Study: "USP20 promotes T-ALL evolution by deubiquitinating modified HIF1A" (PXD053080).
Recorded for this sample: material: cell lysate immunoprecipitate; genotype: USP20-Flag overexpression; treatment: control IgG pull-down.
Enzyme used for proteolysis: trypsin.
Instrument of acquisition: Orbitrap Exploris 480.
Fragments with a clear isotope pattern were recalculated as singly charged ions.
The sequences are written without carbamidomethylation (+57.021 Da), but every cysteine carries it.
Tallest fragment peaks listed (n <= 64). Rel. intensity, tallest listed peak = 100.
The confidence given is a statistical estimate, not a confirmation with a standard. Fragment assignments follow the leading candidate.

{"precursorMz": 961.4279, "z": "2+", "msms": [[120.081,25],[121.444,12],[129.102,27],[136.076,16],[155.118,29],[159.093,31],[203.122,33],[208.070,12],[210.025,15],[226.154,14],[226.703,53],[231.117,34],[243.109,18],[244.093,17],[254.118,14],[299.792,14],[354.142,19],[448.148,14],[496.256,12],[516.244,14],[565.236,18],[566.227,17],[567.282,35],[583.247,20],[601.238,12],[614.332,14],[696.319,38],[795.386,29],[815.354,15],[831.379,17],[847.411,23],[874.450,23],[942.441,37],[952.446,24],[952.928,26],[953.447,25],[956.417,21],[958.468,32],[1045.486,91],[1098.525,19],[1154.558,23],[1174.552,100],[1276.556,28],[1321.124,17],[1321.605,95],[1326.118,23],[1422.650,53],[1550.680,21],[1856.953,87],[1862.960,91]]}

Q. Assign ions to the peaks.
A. 567.282 is y5, 696.319 is y6, 795.386 is y7, 958.468 is y8, 1045.486 is y9, 1321.605 is y11, 1422.650 is y12, 1550.680 is y13, 244.093 is b2, 129.102 is y1-18, 831.379 is y14-17^2, 354.142 is b3-18, 583.247 is b5-18, 952.928 is p-17^2, 120.081 is F immonium, 136.076 is Y immonium

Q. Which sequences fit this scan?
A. ENQQTFESYVEGSFEK (0.99)

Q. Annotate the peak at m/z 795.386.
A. m/z 795.386 represents y7, namely the last 7 residues (VEGSFEK), charge 1+.